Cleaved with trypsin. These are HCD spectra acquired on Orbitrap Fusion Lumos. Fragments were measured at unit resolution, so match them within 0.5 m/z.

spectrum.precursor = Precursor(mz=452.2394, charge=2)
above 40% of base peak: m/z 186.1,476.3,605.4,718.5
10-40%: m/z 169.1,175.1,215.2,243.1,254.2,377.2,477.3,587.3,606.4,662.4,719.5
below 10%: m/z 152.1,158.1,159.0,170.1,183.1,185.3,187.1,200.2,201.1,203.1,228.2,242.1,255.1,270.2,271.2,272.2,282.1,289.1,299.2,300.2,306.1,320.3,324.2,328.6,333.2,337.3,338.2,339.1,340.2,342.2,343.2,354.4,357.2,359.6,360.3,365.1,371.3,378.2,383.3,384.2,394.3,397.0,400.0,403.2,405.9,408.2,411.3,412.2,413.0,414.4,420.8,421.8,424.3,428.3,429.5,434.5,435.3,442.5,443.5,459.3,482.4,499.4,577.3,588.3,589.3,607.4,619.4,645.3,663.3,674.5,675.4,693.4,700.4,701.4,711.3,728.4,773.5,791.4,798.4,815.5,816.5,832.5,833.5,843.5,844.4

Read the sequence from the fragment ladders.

Precursor at m/z 452.2394 and 2+, hence neutral mass 902.464 Da.

y series, C-terminal residue first, counted from water plus a proton (19.018):
y1 175.1: +156.1 = R
y2 306.1: +131.0 = M
y3 377.2: +71.1 = A
y4 476.3: +99.1 = V
y5 605.4: +129.1 = E
y6 718.5: +113.1 = L/I
y7 832.5: +114.0 = N
What remains between the final y ion and the whole peptide (MH+)? 71.0 = A

b fragments, read from the N-terminus, starting with one proton (1.007):
b2 186.1: +185.1 = a gap that may be A + N, or G + K/Q (this step gives no order)
b3 299.2: +113.1 = L/I
b4 428.3: +129.1 = E

The spectrum matches ANIEVAMR, whose calculated mass is 902.464 Da. The ladders do not distinguish L from I.

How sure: 99%
Marked peaks: 605.4: y5; 476.3: y4; 718.5: y6; 186.1: b2; 606.4: y5 M+1; 719.5: y6 M+1; 377.2: y3; 477.3: y4 M+1; 169.1: b2-NH3; 175.1: y1; 587.3: y5-H2O; 299.2: b3; 499.4: a5; 378.2: y3 M+1; 411.3: b4-NH3; 306.1: y2; 282.1: b3-NH3; 289.1: y2-NH3; 832.5: y7; 271.2: a3; 459.3: y4-NH3; 815.5: y7-NH3; 428.3: b4; 700.4: y6-H2O; 816.5: y7-NH3 M+1